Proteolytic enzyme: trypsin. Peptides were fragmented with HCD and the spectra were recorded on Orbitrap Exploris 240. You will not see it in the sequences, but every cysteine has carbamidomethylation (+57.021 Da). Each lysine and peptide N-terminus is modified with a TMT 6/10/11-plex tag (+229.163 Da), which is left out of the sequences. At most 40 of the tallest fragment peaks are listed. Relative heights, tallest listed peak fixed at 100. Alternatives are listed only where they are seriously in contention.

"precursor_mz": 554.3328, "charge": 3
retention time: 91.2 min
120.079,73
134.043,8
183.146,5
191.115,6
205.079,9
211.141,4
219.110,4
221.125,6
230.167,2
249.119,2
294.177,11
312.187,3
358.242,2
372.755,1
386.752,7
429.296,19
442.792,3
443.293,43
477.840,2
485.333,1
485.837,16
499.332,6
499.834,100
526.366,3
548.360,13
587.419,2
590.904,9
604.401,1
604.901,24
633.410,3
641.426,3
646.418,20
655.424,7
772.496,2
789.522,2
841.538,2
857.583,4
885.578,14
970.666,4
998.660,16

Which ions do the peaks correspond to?
499.834  b5 2+
120.079  immonium F
443.293  b4 2+
604.901  b7 2+
646.418  b8-H2O 2+
998.660  b5
885.578  b4
548.360  b6 2+
294.177  int(PLT-H2O)
205.079  y2
134.043  y1
386.752  b3 2+
655.424  b8 2+
191.115  int(FA-CO)
221.125  int(TF-CO)
183.146  int(LP-CO)
211.141  int(LP)
857.583  a4
219.110  int(FA)
970.666  a5
312.187  int(PLT)
587.419  b1
358.242  b2 2+
772.496  b3
230.167  whole tag
249.119  int(TF)

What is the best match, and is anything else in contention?
KQGLLPLTFAD
Conf.: very high, 99%

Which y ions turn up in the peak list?
y1 and y2.

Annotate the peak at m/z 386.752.
m/z 386.752 is due to b3 2+, that is, the first 3 residues (KQG), charge 2+.

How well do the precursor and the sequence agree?
Against the calculated m/z of 554.3395, the error is -12.0 ppm.

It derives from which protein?
Aconitate hydratase, mitochondrial (Aco2, Q99KI0), residues 701 to 711.